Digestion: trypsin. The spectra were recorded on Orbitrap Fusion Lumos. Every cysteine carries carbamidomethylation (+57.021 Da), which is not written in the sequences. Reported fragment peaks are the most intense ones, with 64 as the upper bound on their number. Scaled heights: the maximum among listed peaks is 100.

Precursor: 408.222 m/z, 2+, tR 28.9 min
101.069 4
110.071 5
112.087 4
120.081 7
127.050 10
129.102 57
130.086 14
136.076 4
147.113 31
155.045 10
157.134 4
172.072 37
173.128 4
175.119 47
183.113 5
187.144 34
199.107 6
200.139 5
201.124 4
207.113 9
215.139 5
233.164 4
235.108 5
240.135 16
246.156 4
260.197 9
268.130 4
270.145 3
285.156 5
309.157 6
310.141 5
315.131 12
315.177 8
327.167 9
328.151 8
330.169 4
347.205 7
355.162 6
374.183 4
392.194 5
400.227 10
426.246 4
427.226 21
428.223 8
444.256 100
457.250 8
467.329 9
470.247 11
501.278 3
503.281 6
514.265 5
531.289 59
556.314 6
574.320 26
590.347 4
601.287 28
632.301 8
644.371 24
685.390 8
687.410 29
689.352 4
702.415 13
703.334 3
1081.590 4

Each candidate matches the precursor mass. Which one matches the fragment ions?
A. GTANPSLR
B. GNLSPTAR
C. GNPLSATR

B
Matched ions (b and y): 1 for A, 8 for B and 4 for C.

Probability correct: 99%
Assigned peaks: 112.087 is imm(R-NH3), 155.045 is b2-NH3, 172.072 is b2, 175.119 is y1, 246.156 is y2, 268.130 is b3-NH3, 270.145 is PTA internal, 285.156 is b3, 347.205 is y3, 355.162 is b4-NH3, 426.246 is y4-H2O, 427.226 is y4-NH3, 444.256 is y4, 514.265 is y5-NH3, 531.289 is y5, 644.371 is y6